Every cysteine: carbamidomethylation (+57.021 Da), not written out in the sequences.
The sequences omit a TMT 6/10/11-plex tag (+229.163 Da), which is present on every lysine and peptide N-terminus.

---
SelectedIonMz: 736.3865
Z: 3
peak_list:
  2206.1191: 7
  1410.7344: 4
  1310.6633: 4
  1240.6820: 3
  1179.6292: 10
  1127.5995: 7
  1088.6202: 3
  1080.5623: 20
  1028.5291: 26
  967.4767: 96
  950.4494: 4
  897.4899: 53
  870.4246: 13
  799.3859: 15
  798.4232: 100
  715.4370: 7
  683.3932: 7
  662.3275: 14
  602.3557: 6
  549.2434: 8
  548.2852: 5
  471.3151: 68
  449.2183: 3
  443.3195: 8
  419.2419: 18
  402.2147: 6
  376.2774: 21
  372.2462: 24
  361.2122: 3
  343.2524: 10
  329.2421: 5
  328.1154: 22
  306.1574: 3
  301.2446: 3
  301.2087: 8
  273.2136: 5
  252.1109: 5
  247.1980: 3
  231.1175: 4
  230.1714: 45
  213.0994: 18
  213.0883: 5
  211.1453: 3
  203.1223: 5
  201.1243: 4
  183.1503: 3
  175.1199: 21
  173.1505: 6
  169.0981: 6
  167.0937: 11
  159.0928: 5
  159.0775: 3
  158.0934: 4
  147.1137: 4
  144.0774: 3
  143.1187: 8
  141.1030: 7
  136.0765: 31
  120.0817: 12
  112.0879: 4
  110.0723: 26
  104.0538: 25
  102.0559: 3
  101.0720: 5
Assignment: AAVPDDVMVLPAHNEPFR [very strong, 99%]
Elemental formula: C96[13C]4H156N25[15N]O28S | Monoisotopic mass: 2206.1408 Da | Source protein: MBL fold metallo-hydrolase (H16_B1182, Q0K201) | Species: Cupriavidus necator | Observed mass: 2206.138 Da
Interpreted peaks:
m/z 102.0559: Imm-E
m/z 104.0538: Imm-M
m/z 110.0723: Imm-H
m/z 112.0879: Imm-R-NH3
m/z 120.0817: Imm-F
m/z 141.1030: int PA-CO
m/z 158.0934: y1-NH3
m/z 169.0981: int PA
m/z 175.1199: y1
m/z 183.1503: int LP-CO
m/z 203.1223: int VM-CO
m/z 211.1453: int LP
m/z 213.0883: int PD
m/z 230.1714: whole tag
m/z 231.1175: int VM
m/z 252.1109: int HN
m/z 273.2136: a1
m/z 301.2087: b1
m/z 306.1574: int PAH
m/z 328.1154: int PDD
m/z 372.2462: b2
m/z 402.2147: y3-NH3
m/z 419.2419: y3
m/z 443.3195: a3
m/z 471.3151: b3
m/z 548.2852: y4
m/z 549.2434: int PAHNE
m/z 662.3275: y5
m/z 683.3932: b5
m/z 798.4232: b6
m/z 799.3859: y6
m/z 870.4246: y7
m/z 897.4899: b7
m/z 950.4494: y8-NH3
m/z 967.4767: y8
m/z 1028.5291: b8
m/z 1080.5623: y9
m/z 1127.5995: b9
m/z 1179.6292: y10
m/z 1240.6820: b10
m/z 1310.6633: y11

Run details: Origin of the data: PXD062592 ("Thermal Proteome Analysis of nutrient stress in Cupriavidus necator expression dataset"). The sample analysed here came from Cupriavidus necator H16. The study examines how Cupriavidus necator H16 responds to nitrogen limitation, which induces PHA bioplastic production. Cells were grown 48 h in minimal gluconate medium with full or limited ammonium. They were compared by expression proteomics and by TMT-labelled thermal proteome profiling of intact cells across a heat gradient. Conditions of this sample: strain: H16; material: cells. Proteins were proteolysed with trypsin. Acquisition instrument: Q Exactive. Processing: isotope clusters collapsed and converted to charge 1; other peaks left as measured.